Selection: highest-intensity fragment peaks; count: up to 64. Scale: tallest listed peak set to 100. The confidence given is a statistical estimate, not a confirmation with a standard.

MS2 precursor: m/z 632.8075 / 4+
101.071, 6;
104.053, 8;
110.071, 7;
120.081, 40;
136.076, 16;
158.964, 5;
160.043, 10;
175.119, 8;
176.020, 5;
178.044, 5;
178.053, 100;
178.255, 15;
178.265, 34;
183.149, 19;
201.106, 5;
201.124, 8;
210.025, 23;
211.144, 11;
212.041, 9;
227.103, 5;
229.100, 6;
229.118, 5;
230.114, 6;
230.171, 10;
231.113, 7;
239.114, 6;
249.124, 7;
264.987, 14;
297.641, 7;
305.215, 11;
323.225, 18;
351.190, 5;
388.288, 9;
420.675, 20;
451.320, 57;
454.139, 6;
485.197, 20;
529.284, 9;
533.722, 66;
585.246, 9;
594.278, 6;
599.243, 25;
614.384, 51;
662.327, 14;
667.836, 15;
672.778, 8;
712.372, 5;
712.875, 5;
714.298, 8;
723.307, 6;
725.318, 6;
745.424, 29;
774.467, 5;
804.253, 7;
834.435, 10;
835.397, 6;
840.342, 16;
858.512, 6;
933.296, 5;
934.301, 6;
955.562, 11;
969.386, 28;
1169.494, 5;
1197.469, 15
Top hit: RGHNEMDEPMFTQPLMYK(tmtpro)
Estimated probability: 0.99
Also possible: -
Mods: a TMTpro tag on K18
Formula: C104[13C]7H171N27[15N]2O32S3
Mass error: +1.0 ppm
Intensity explained: 58%
Cleavages seen: 14 of 17
Neutral mass: 2527.201 Da
Matched peaks:
101.071, 6 [immonium Q];
104.053, 8 [immonium M];
110.071, 7 [immonium H];
120.081, 40 [immonium F];
136.076, 16 [immonium Y];
158.964, 5 [?];
160.043, 10 [?];
175.119, 8 [?];
176.020, 5 [?];
178.044, 5 [?];
178.053, 100 [?];
178.255, 15 [?];
178.265, 34 [?];
183.149, 19 [int. PL-CO];
201.106, 5 [int. PM-CO];
201.124, 8 [?];
210.025, 23 [?];
211.144, 11 [int. PL];
212.041, 9 [?];
227.103, 5 [int. EP];
229.100, 6 [int. PM];
229.118, 5 [?];
230.114, 6 [int. TQ];
230.171, 10 [?];
231.113, 7 [int. FT-H2O];
239.114, 6 [?];
249.124, 7 [int. FT];
264.987, 14 [?];
297.641, 7 [b(5)^2];
305.215, 11 [tag ion];
323.225, 18 [?];
351.190, 5 [b(3)];
388.288, 9 [?];
420.675, 20 [b(7)^2];
451.320, 57 [y(1)];
454.139, 6 [?];
485.197, 20 [b(8)^2];
529.284, 9 [?];
533.722, 66 [b(9)^2];
585.246, 9 [?];
594.278, 6 [b(5)];
599.243, 25 [b(10)^2];
614.384, 51 [y(2)];
662.327, 14 [?];
667.836, 15 [?];
672.778, 8 [b(11)^2];
712.372, 5 [?];
712.875, 5 [?];
714.298, 8 [b(12)-H2O^2];
723.307, 6 [b(12)^2];
725.318, 6 [b(6)];
745.424, 29 [y(3)];
774.467, 5 [?];
804.253, 7 [?];
834.435, 10 [?];
835.397, 6 [?];
840.342, 16 [b(7)];
858.512, 6 [y(4)];
933.296, 5 [?];
934.301, 6 [?];
955.562, 11 [y(5)];
969.386, 28 [b(8)];
1169.494, 5 [?];
1197.469, 15 [b(10)]

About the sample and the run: Sampled organism(s): Mus musculus. The protease here was trypsin. Data were collected with HCD fragmentation on Orbitrap Fusion Lumos.